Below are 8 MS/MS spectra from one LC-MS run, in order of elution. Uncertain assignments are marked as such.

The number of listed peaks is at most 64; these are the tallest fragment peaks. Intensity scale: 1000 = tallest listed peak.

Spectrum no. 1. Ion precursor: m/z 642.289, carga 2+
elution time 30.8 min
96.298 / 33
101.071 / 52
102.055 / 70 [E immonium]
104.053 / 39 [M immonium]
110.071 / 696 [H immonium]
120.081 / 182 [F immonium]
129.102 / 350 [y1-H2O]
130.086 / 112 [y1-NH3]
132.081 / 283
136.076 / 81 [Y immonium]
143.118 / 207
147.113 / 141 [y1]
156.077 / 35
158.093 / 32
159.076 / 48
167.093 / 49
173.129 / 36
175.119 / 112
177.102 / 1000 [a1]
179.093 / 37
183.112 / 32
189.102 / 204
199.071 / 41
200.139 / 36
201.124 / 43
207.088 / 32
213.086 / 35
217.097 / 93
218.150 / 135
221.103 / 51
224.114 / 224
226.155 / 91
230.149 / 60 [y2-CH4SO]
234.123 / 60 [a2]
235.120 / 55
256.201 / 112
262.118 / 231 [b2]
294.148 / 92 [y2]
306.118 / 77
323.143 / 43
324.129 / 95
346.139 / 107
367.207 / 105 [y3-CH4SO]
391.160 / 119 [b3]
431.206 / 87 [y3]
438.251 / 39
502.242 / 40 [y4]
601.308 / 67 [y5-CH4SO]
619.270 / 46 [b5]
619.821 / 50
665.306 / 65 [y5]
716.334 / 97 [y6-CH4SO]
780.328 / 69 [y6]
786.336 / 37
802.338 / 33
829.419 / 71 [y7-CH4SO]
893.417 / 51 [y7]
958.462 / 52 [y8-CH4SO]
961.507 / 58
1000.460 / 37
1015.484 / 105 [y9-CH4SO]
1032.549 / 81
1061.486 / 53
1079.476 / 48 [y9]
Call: [Carbamidomethyl]-FGELDYAHM[Oxidation]K (prob. 85%)
Monoisotopic mass: 1282.5652 Da; Share of listed intensity explained: 59%; Backbone bonds with an ion: 9 of 9

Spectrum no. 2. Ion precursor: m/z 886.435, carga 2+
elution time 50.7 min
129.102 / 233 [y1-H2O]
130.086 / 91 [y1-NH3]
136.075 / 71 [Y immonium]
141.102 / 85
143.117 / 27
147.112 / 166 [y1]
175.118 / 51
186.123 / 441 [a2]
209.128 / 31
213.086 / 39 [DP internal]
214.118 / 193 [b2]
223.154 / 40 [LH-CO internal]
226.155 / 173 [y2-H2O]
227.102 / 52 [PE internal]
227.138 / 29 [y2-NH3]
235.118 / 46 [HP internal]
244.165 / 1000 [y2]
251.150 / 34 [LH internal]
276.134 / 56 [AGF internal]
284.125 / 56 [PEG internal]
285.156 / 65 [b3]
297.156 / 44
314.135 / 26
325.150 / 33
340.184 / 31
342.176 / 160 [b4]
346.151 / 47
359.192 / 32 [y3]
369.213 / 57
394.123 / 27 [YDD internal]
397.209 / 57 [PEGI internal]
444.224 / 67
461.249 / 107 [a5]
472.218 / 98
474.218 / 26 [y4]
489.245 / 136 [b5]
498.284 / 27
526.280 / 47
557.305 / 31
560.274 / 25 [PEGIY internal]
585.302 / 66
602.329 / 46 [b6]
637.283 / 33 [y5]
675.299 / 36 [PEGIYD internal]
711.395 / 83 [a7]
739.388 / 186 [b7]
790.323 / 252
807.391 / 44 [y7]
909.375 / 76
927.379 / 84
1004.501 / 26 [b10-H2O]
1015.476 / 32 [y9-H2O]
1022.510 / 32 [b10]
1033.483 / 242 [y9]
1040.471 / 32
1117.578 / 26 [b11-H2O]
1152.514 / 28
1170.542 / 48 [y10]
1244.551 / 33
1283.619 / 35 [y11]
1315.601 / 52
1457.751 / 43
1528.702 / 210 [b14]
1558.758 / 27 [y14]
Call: [Carbamidomethyl]-GVAGFLHPEGIYDDPK (prob. 70%)

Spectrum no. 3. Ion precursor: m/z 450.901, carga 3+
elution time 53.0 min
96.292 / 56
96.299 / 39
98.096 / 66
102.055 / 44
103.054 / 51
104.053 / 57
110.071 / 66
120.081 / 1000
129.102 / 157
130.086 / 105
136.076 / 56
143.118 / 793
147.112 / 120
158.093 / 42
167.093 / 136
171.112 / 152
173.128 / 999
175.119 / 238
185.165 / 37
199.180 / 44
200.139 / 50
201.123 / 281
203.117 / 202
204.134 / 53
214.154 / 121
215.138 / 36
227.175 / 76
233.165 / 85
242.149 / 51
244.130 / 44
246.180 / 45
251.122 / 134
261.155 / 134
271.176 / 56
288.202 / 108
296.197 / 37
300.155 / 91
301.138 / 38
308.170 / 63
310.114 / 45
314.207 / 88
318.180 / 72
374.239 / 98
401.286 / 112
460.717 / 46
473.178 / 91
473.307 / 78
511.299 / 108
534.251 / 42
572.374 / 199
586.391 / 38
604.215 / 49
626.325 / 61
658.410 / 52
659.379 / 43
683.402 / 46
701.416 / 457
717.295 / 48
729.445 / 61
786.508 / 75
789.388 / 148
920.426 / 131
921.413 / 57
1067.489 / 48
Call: no reliable match

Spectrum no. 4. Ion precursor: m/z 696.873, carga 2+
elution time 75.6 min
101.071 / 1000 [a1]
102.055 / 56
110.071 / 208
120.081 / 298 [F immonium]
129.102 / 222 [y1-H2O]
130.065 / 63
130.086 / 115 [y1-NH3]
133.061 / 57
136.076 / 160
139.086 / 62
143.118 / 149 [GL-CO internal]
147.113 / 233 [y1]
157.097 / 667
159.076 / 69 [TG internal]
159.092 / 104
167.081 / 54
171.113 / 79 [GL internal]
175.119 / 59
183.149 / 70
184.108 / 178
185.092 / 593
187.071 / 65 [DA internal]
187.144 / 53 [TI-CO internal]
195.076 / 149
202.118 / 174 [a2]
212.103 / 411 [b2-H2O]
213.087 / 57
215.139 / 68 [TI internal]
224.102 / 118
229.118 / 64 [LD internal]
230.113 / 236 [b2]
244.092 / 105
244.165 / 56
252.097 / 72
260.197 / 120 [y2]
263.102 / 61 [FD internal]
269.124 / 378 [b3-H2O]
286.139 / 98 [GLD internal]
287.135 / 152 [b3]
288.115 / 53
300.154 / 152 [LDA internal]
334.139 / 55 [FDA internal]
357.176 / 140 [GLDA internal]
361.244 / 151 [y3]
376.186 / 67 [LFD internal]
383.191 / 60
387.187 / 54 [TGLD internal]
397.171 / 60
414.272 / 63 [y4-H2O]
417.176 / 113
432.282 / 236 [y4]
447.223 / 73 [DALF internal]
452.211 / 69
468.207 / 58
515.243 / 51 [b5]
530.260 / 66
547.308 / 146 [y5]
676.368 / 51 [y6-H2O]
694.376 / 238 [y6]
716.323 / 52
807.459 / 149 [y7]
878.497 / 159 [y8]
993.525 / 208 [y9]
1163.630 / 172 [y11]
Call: [Carbamidomethyl]-ATGLDALFDATIK (prob. 70%)

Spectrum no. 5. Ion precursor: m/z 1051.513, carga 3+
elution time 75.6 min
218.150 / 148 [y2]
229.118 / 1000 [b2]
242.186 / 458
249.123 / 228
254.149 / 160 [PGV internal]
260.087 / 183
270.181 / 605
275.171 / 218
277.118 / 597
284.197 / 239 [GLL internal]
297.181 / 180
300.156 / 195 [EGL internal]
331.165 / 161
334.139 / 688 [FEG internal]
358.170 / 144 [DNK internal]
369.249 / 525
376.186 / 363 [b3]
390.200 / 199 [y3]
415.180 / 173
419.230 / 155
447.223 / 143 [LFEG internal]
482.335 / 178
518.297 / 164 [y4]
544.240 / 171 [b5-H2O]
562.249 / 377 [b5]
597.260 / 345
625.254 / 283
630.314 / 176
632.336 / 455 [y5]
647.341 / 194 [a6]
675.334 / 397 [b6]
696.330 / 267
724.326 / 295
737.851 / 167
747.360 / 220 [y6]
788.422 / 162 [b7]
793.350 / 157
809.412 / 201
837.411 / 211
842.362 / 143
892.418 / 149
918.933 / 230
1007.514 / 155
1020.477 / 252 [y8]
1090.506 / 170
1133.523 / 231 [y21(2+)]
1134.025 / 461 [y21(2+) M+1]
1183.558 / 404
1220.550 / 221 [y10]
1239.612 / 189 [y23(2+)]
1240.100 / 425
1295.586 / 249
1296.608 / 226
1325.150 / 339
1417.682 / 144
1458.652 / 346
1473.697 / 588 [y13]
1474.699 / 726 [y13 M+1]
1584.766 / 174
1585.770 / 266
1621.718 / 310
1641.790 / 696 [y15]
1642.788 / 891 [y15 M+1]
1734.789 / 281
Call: DLFEGLLVSDLDGHPAPGVAESWDNKD[Carbamidomethyl]AK (prob. 50%) or DLFEGLLVSDLDGHPAPGVAESWDNKDAK[Carbamidomethyl] (prob. 15%) or DLFEGLLVSDLDGHPAPGVAESWDNK[Carbamidomethyl]DAK (prob. 10%)
Same sequence; the site is what is uncertain.

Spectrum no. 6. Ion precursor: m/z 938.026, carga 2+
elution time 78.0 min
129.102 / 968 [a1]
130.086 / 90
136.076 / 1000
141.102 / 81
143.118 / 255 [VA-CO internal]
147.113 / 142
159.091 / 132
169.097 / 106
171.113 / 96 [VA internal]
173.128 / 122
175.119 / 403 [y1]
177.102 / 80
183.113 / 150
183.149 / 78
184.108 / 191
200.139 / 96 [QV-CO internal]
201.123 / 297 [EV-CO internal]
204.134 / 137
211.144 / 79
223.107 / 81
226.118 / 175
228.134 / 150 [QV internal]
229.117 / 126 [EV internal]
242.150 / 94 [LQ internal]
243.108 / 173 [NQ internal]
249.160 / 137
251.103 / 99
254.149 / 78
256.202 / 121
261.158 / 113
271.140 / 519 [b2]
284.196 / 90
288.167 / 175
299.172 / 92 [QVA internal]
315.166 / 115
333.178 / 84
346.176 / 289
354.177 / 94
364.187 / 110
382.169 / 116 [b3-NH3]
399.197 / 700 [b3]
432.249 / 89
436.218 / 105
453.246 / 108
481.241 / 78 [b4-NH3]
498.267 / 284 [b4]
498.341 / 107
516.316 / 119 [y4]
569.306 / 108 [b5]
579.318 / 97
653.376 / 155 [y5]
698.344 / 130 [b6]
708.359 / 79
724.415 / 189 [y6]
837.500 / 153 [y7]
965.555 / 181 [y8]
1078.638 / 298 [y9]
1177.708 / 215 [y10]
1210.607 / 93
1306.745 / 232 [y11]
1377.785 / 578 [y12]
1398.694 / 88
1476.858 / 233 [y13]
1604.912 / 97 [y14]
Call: [Carbamidomethyl]-VNQVAEVLQLAHLLDR (prob. 70%)

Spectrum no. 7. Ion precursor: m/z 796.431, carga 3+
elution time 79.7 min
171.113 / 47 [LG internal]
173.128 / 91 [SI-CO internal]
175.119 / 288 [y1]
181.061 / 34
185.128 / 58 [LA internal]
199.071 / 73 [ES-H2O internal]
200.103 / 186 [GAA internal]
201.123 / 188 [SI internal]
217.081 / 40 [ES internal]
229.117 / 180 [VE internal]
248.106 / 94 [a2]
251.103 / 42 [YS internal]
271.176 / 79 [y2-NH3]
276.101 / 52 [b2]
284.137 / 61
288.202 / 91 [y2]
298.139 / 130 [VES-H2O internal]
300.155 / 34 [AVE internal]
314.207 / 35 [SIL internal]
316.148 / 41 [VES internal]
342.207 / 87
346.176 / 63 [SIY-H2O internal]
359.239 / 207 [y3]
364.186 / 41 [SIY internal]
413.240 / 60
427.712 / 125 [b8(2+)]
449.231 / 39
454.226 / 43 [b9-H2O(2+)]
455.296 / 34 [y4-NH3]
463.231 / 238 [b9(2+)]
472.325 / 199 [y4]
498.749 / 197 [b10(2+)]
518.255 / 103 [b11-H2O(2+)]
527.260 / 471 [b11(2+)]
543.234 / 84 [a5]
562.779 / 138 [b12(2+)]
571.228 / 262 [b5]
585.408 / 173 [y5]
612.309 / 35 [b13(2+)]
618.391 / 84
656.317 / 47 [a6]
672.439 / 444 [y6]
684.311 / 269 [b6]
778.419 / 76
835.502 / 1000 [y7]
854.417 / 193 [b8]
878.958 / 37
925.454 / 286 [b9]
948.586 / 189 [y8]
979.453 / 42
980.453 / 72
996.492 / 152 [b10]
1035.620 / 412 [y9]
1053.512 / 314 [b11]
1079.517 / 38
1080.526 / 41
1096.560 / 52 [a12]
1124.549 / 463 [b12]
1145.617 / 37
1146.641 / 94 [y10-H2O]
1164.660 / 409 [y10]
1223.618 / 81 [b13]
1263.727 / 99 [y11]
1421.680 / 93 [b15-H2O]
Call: [Carbamidomethyl]-SMTGHLLGAAGAVESIYSILALR (prob. 55%) or SM[Carbamidomethyl]TGHLLGAAGAVESIYSILALR (prob. 10%)
Same sequence; the site is what is uncertain.

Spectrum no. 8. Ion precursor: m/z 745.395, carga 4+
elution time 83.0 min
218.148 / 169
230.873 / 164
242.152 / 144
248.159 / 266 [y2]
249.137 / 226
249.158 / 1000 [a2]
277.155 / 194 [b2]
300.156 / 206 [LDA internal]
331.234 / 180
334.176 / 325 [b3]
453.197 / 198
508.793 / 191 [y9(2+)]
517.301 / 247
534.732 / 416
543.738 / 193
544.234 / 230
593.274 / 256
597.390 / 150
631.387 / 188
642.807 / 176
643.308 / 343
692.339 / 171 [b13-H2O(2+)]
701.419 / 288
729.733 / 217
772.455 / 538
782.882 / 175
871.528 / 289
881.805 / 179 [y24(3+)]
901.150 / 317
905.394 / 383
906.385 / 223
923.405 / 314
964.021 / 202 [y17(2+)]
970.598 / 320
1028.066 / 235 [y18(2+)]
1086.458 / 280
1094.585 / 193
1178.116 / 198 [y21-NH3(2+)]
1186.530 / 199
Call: LYGLGTADMKGFFAFILDALRDVDVTK as its M+2 isotope (prob. 60%)

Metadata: The sample analysed here came from Escherichia coli. The protease here was trypsin. The instrument in this experiment was Q Exactive; ions were fragmented by HCD.